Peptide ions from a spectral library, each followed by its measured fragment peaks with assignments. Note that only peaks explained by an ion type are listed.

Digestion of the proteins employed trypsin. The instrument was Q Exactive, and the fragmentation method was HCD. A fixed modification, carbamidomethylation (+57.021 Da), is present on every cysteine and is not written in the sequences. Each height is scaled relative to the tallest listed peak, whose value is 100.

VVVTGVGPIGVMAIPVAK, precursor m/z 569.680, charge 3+
127.087		4 [internal-GP-CO]
129.102		23 [y1-H2O]
130.086		5 [y1-NH3]
143.118		5 [internal-IG-CO]
147.113		9 [y1]
155.081		11 [internal-GP]
157.097		4 [internal-GV]
157.133		4 [internal-AI-CO]
159.076		3 [internal-TG]
169.133		12 [internal-PV-CO]
171.112		4 [internal-IG]
171.149		45 [a2]
175.090		4 [internal-MA-CO]
183.149		14 [internal-PI-CO]
185.128		4 [internal-AI]
197.128		13 [internal-PV]
199.144		38 [b2]
200.139		6 [y2-H2O]
201.123		9 [y2-NH3]
203.085		7 [internal-MA]
211.144		8 [internal-PI]
218.150		26 [y2]
240.134		9 [internal-VTG-H2O]
258.144		8 [internal-VTG]
268.165		22 [internal-GPI]
282.181		3 [internal-AIP]
288.137		5 [internal-GVM]
298.212		6 [b3]
315.166		4 [internal-TGVG]
317.218		5 [y3]
325.186		5 [internal-GPIG]
357.212		10 [internal-VVTG]
359.174		10 [internal-GVMA]
365.219		3 [y7++]
367.234		3 [internal-VGPI]
381.249		3 [b4-H2O]
396.260		9 [y4-H2O]
414.270		100 [y4]
438.269		4 [b5-H2O]
456.281		11 [b5]
527.354		16 [y5]
548.332		3 [y11++]
555.349		5 [b6]
584.374		3 [a7]
594.360		7 [b7-H2O]
598.391		28 [y6]
612.371		15 [b7]
729.432		33 [y7]
828.501		5 [y8]
879.528		6 [b10]
885.521		18 [y9]
998.608		3 [y10]
1152.688		3 [y12]
Confidence: firm, 99%